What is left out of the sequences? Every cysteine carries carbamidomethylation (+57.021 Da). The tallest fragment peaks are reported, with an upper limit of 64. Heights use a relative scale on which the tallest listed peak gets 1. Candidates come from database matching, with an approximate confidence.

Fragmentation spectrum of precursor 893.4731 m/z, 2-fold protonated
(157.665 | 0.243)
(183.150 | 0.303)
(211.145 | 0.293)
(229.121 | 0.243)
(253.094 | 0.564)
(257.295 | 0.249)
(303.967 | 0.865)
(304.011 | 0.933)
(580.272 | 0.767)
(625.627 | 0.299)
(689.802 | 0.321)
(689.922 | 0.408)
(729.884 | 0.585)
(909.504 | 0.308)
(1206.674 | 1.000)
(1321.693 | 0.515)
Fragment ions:
y12	1206.674
b5	580.272
y14^2+	729.884
internal HD	253.094
y13	1321.693
y9	909.504
b2	229.121
Possible sequences:
- DLVHDPSLLGGTISAYK | 90%
Precursor error: +0.4 ppm
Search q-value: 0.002
From protein: Gephyrin (gphnb, A0A8M9PSF7)
Species: Danio rerio
Observed mass: 1784.932 Da
Residues the ladder does not order: D1-L2, P6-L8, L9-K17

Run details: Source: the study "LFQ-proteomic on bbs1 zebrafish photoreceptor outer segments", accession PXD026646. The sample material stems from Danio rerio. Sample conditions: material: photoreceptor outer segments (retina); genotype: bbs1 knockout; time: adult, 5 months; extract: sucrose gradient enriched outer segments. Protease: trypsin. Spectra from Q Exactive HF, fragmentation method HCD.